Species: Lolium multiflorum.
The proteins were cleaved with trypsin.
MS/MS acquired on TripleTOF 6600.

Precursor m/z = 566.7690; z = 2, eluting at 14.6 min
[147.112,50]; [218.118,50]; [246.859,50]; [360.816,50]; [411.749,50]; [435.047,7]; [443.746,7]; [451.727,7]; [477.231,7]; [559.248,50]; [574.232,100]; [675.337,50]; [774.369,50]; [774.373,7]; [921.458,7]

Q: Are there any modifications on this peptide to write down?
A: Yes, the peptide is modified: oxidation on M3.

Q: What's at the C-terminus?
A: Residue: lysine (K).

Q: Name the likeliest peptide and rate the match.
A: PNM[Oxidation]VTPGSDAK (prob. 95%)

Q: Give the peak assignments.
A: [(147.11, "y1"), (477.23, "y5"), (675.34, "y7"), (774.37, "y8"), (921.46, "y9"), (559.25, "b5")]

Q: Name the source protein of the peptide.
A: fructose-bisphosphate aldolase (QYE76_056560, A0AAD8T1W1), residues 226 to 236 (not unique: other genes encoding it, 3).

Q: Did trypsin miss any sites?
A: No missed cleavages.

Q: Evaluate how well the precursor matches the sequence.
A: Taking 566.7688 as the calculated m/z, the error equals +0.4 ppm.

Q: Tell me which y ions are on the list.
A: y1, y5, y7, y8 and y9.